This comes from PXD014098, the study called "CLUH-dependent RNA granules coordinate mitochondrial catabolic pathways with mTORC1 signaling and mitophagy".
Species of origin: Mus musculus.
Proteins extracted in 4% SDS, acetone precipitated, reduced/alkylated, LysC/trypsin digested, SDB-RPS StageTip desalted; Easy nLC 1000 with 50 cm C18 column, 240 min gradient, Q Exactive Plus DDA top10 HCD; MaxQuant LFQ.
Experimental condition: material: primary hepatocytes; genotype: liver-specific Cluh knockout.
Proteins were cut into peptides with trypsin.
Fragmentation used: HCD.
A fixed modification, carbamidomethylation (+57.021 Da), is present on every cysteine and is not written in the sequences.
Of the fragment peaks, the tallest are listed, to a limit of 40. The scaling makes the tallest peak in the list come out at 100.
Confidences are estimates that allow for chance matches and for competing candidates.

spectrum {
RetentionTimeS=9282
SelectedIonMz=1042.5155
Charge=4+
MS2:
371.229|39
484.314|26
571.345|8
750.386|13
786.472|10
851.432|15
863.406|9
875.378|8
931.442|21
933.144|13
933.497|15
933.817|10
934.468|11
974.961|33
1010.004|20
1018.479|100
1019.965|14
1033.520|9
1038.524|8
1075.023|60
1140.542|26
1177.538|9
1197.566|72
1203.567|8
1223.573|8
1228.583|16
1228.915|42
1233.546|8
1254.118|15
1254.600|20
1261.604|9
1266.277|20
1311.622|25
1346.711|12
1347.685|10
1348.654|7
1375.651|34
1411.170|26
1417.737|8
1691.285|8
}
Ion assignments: y13^2+ 750.386 | y15^2+ 851.432 | y16^2+ 931.442 | y17^2+ 974.961 | y18^2+ 1018.479 | y19^2+ 1075.023 | y20^2+ 1140.542 | y21^2+ 1197.566 | y22^2+ 1254.118 | y23^2+ 1311.622 | y25^2+ 1375.651 | y26^2+ 1411.170 | y31^2+ 1691.285 | y34^3+ 1228.583 | y35^3+ 1266.277 | b4 371.229 | b5 484.314 | b6 571.345 | b8 786.472 | b13 1346.711 | b20^2+ 1010.004 | y34^3+ iso1 1228.915
ID: SAVLISSKPGCFVAGADINMLSSCTTPQEATRISQEGQR [fairly confident, 90%]
Molecular formula: C173H288N52O61S3
Calculated monoisotopic mass: 4166.0195 Da
Precursor error: +3.2 ppm
Matched intensity: 78%
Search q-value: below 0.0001
Source protein: Trifunctional enzyme subunit alpha, mitochondrial (Hadha, Q8BMS1)
Measured neutral mass: 4166.033 Da
Order not fixed by the main ion series: S1-L4, S7-K8, P9-V13, G15-A16, P27-R39